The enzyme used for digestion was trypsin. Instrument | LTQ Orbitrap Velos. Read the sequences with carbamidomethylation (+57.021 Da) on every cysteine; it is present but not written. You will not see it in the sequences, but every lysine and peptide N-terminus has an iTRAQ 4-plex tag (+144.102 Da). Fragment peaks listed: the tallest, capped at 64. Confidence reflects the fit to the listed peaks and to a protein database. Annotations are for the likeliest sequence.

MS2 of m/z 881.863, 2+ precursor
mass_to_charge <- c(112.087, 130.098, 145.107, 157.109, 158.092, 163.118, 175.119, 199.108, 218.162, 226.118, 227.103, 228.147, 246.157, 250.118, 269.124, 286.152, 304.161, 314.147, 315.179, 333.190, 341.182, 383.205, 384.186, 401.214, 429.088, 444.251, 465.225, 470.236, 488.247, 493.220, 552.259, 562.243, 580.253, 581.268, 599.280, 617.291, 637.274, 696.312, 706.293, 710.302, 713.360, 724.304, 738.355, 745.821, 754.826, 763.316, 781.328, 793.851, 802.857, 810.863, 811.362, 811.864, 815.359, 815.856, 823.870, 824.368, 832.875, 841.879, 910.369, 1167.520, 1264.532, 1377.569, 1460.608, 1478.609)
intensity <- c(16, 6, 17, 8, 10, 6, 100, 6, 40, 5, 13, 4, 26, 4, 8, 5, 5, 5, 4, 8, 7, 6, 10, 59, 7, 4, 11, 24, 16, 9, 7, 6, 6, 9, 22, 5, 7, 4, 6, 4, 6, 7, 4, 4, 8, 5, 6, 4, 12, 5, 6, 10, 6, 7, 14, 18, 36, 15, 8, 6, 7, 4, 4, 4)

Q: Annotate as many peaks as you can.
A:
175.119	y_1 +R
304.161	y_2 +E
401.214	y_3 +P
246.157	b_1 +T
333.190	b_2 +S
493.220	b_3 +C
580.253	b_4 +S
637.274	b_5 +G
724.304	b_6 +S
781.328	b_7 +G
910.369	b_8 +E
157.109	y_1-H2O
158.092	y_1-NH3
286.152	y_2-H2O
383.205	y_3-H2O
384.186	y_3-NH3
470.236	y_4-H3PO4
599.280	y_5-H3PO4
710.302	y_13-H3PO4^2
315.179	b_2-H2O
562.243	b_4-H2O
706.293	b_6-H2O
763.316	b_7-H2O
1264.532	b_11-H3PO4
745.821	b_13-H3PO4^2
218.162	a_1
465.225	a_3
552.259	a_4
696.312	a_6
832.875	precursor-H3PO4^2
199.108	internal-PE-CO
227.103	internal-PE
112.087	imm(R-NH3)

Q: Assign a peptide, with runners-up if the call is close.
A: TSCSGSGERES[Phospho]PER
Estimated confidence: confident

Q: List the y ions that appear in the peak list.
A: y1, y2 and y3.

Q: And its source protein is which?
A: tRNA endonuclease ANKZF1 (ANKZF1, Q9H8Y5), residues 46 to 59.

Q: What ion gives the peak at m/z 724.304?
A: m/z: 724.304 | Ion: b_6 | Description: the first 6 residues (TSCSGS), charge 1+

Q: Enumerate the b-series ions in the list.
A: b1, b2, b3, b4, b5, b6, b7 and b8.